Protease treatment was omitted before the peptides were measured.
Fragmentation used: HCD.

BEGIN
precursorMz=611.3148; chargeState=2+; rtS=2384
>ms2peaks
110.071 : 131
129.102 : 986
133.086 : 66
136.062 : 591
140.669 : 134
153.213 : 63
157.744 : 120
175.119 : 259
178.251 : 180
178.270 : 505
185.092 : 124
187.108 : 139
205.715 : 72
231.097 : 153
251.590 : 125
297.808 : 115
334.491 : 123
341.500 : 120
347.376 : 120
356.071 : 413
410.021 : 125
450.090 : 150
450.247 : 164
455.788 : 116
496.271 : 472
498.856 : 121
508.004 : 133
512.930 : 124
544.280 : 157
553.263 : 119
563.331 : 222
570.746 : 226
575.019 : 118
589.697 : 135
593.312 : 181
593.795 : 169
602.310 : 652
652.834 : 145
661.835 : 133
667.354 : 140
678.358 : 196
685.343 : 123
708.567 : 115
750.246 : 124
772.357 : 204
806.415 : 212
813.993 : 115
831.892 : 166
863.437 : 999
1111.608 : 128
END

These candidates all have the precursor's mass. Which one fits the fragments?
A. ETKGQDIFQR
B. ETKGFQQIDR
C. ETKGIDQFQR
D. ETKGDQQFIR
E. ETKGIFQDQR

Answer A: ETKGQDIFQR. The b and y ion matches total 8 for A, 5 for B, 6 for C, 6 for D and 5 for E.

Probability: 99%
What each peak is:
y_7 863.437
prec-H2O^2+ 602.310
y_8^2+ 496.271
y_1 175.119
y_4 563.331
y_6 806.415
y_5 678.358
y_3 450.247
b_2 231.097